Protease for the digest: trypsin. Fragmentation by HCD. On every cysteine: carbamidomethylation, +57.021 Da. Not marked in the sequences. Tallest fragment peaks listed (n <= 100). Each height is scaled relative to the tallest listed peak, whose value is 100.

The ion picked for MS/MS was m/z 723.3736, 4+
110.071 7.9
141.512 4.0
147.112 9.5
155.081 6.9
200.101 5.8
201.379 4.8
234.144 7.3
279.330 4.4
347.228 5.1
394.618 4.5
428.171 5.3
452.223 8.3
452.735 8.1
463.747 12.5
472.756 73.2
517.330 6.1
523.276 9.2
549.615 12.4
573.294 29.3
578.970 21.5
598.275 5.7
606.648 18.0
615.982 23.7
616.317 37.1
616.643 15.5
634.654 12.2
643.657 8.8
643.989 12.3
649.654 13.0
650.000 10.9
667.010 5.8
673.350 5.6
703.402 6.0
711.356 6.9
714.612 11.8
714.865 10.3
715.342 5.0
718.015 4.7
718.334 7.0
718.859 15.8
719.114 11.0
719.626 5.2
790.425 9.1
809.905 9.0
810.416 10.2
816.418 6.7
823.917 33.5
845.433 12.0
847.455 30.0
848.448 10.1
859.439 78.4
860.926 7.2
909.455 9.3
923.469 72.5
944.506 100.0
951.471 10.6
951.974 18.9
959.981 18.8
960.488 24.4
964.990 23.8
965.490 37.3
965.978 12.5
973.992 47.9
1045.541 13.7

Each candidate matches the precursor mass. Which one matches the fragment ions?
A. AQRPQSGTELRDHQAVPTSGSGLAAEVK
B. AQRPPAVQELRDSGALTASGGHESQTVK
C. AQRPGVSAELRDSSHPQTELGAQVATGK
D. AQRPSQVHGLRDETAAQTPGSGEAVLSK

Answer: D, AQRPSQVHGLRDETAAQTPGSGEAVLSK.

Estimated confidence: 99%
Assignments: {"944.506": "y10", "859.439": "b16++", "472.756": "y10++", "923.469": "b17++", "973.992": "b18++", "965.490": "y19++", "616.317": "b17+++ M+1", "823.917": "b15++", "847.455": "y9", "573.294": "b16+++", "964.990": "b18-H2O++", "615.982": "b17+++", "718.859": "prec-H2O++++", "1045.541": "y11", "649.654": "b18+++", "463.747": "y10-H2O++", "549.615": "b15+++", "643.989": "y19+++", "719.114": "prec-NH3++++", "147.112": "y1", "523.276": "y11++", "790.425": "y8", "452.223": "SQVH internal", "452.735": "b8++", "110.071": "immonium H", "234.144": "y2", "155.081": "PG internal", "517.330": "y5", "703.402": "y7", "200.101": "b2", "673.350": "b12++", "347.228": "y3"}